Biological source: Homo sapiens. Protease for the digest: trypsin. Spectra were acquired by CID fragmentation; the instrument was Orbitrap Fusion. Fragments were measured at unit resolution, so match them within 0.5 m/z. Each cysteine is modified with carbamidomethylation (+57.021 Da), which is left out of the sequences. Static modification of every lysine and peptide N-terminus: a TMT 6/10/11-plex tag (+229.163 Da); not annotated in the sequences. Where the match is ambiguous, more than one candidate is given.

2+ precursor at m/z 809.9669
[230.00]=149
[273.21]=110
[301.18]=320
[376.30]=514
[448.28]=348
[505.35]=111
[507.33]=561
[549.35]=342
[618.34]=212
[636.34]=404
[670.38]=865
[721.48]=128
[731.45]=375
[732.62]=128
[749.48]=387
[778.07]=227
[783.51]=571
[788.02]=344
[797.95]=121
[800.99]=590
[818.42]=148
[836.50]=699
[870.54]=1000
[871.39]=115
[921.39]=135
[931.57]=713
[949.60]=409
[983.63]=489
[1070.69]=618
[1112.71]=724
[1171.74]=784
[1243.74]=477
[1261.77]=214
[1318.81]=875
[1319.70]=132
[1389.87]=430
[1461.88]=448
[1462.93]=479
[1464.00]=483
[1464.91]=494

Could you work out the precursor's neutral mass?
1617.919 Da, which is the difference m/z − 1.00728 multiplied by 2.

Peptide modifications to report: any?
No, nothing to report.

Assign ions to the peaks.
273.21 a1; 301.18 b1; 376.30 y1; 448.28 b2; 507.33 y2; 549.35 b3; 618.34 b4-18; 636.34 b4; 670.38 y3; 721.48 a5; 731.45 b5-18; 732.62 b5-18 13C; 749.48 b5; 783.51 y4; 800.99 p-18^2+; 818.42 b6-18; 836.50 b6; 870.54 y5; 871.39 y5 13C; 931.57 b7-18; 949.60 b7; 983.63 y6; 1070.69 y7; 1112.71 b8; 1171.74 y8; 1243.74 b9; 1318.81 y9; 1319.70 y9 13C

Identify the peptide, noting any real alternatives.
{"AFTSLSLYMK": "99%"}

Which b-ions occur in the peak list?
b1, b2, b3, b4, b5, b6, b7, b8 and b9.

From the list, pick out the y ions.
y1, y2, y3, y4, y5, y6, y7, y8 and y9.